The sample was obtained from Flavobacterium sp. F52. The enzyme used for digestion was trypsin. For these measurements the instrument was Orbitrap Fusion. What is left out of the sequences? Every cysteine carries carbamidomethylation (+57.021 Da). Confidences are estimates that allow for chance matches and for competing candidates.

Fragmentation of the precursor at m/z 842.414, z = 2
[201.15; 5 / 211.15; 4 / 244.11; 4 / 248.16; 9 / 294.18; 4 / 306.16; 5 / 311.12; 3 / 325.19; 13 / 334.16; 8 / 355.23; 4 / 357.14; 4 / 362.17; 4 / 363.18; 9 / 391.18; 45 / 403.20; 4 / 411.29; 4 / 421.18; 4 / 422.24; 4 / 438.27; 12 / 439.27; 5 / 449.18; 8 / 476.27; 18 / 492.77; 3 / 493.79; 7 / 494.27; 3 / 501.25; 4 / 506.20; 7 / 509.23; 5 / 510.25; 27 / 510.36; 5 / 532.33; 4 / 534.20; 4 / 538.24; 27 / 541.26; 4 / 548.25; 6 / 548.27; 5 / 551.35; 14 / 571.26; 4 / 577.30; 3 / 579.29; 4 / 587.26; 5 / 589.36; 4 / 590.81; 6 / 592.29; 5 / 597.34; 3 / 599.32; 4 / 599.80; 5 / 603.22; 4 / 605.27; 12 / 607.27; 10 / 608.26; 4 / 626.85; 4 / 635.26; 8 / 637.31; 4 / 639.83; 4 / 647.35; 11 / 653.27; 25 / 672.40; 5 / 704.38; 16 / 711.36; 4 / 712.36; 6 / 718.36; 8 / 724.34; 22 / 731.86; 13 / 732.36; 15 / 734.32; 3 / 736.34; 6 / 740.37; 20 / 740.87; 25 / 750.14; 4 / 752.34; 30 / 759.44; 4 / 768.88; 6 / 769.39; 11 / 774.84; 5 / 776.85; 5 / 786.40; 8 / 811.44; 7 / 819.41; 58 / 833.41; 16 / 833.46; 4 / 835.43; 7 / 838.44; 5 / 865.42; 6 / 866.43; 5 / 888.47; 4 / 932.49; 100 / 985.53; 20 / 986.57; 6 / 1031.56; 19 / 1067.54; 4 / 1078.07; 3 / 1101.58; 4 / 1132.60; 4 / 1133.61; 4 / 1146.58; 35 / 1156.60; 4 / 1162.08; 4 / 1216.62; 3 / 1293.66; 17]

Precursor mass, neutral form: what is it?
That works out to 1682.813 Da: (m/z − 1.00728) × 2.

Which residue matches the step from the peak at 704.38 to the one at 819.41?
The gap is 115.03, which matches aspartate (D), residue mass 115.03.

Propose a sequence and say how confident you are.
FGWFDVIDDIEVTK
Reliability: 99%

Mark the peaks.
{"932.49": "y8", "819.41": "y7", "391.18": "b3", "1146.58": "y10", "752.34": "b6", "510.25": "a4", "538.24": "b4", "740.87": "y12++ iso1", "653.27": "b5", "724.34": "a6", "740.37": "y12++", "1031.56": "y9", "476.27": "y4", "1293.66": "y11", "704.38": "y6", "833.41": "p-H2O++", "732.36": "y12-NH3++ iso1", "731.86": "y12-NH3++", "248.16": "y2", "363.18": "a3", "449.18": "int. WFD", "635.26": "b5-H2O", "506.20": "int. GWFD", "548.25": "int. WFDV", "768.88": "y13++", "865.42": "b7", "589.36": "y5", "244.11": "int. GW", "362.17": "int. FDV", "734.32": "b6-H2O"}

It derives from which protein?
GTP cyclohydrolase (SAMN02927916_1497, A0ABY0LKU7, Flavobacterium anhuiense), residues 89 to 102 (shared; other genes: 2).

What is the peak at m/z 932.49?
The ion at m/z 932.49 is y8, corresponding to the last 8 residues (IDDIEVTK), charge 1+.

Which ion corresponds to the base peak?
Ion y8 is the peak at m/z 932.49: the last 8 residues (IDDIEVTK), charge 1+.

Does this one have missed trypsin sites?
None.